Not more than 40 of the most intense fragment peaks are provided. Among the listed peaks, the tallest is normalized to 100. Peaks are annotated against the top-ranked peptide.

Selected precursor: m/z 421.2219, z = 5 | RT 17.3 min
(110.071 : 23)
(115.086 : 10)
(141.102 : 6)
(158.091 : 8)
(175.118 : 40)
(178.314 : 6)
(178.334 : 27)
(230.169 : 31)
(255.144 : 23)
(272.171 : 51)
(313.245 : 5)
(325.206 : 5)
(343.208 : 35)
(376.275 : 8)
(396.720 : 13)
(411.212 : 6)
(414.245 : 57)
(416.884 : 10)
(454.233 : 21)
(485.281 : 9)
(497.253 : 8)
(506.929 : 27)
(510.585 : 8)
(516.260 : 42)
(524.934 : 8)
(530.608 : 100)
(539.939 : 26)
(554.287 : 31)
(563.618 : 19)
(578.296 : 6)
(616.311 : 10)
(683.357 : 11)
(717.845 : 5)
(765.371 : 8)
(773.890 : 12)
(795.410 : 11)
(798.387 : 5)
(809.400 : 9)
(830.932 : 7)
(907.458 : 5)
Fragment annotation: {"414.245": "y4+", "272.171": "y2+", "516.260": "b13+++", "175.118": "y1+", "343.208": "y3+", "230.169": "whole tag", "539.939": "b14+++", "255.144": "y2-NH3+", "110.071": "imm H", "454.233": "b6++", "563.618": "b15+++", "396.720": "b5++", "773.890": "b13++", "616.311": "b9-NH3++", "416.884": "b9+++", "809.400": "b14++", "485.281": "y5+", "497.253": "b12+++", "765.371": "b13-NH3++", "158.091": "y1-NH3+", "907.458": "b6+"}
Top candidate: (tmt)-RPGHDDGQRPSGGAAAAPR [0.99]
Modified residues: a TMT 6/10/11-plex tag on the N-terminus
Elemental formula: C83[13C]4H141N32[15N]O28
Matched intensity: 61%
Cleavages seen: 10 of 18
Protein: Tumor suppressor ARF (CDKN2A, Q8N726)
Protein's organism: Homo sapiens
Precursor neutral mass: 2101.073 Da

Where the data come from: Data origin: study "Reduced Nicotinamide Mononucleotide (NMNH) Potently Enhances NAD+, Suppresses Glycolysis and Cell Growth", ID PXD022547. Source species: Homo sapiens. The sample: material: cultured cells. Proteins were digested with trypsin. Measured on Orbitrap Fusion Lumos (HCD).